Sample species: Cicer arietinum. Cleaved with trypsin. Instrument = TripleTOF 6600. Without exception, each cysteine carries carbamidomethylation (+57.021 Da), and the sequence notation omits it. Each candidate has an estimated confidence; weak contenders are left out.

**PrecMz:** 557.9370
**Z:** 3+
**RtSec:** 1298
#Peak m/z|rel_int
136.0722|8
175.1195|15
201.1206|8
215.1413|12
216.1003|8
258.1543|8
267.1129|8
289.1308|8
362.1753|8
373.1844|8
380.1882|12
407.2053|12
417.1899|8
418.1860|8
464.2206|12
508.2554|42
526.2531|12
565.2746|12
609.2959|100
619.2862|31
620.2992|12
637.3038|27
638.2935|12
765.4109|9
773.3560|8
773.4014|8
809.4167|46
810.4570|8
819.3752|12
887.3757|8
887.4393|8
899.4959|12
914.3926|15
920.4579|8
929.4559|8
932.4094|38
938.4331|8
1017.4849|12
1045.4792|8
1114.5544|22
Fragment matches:
ion	m/z
y5	609.2959
y7	809.4167
y4	508.2554
b8-H2O	932.4094
b5-H2O	619.2862
b5	637.3038
y1	175.1195
y9-H2O	1017.4849
a2	215.1413
b3	380.1882
y3	407.2053
y11-NH3++	638.2935
y2-NH3	289.1308
b3-H2O	362.1753
y8-H2O	920.4579
b9-H2O	1045.4792
Putative IDs: {"EIHEQPESLTTTMR": "firm"}
Formula: C69H114N20O26S
Precursor mass error: -2.5 ppm
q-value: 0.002
Source protein: glutamine--fructose-6-phosphate transaminase (isomerizing) (LOC101512277, A0A1S2XSE3)
Location: 332-345
Measured neutral mass: 1670.789 Da
Order taken from the database: E1-H3, E4-Q5, P6-E7, S8-L9, T12-M13